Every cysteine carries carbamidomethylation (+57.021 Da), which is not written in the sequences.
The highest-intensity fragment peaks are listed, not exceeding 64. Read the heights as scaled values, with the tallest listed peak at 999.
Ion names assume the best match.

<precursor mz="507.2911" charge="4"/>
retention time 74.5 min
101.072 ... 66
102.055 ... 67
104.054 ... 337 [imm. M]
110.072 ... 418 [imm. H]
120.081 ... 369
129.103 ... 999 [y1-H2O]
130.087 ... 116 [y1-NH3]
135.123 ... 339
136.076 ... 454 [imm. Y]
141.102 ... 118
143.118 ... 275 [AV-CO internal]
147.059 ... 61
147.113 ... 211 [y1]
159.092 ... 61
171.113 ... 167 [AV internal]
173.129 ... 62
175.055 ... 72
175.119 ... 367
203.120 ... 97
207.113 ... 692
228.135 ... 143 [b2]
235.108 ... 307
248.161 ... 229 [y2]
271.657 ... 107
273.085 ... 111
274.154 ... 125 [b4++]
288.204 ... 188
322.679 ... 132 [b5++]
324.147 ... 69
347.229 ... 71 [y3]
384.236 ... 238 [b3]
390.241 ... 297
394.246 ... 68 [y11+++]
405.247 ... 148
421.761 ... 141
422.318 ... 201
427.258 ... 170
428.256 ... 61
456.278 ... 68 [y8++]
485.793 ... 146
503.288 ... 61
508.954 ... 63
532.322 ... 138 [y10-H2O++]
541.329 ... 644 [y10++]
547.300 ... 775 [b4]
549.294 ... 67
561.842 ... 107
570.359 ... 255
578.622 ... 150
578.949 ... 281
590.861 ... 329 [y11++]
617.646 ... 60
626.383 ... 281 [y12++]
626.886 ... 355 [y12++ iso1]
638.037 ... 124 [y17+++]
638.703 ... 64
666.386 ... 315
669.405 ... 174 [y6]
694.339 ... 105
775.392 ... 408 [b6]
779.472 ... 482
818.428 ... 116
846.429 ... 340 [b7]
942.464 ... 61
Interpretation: [+43.0058]-ALRYPMAVGLNKGHKVTK, probability 99%
PTMs: carbamylation on the N-terminus
Formula: C90H152N28O23S
Precursor mass error: +2.3 ppm
Bond coverage: 13 of 17
From protein: Large ribosomal subunit protein eL36 (RPL36, Q9Y3U8)
Measured neutral mass: 2025.135 Da
Residues the ladder does not order: G9-L10, N11-K12, G13-K15

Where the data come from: Sampled organism(s): Homo sapiens. Digestion protease: trypsin. The peptide ions were fragmented by HCD.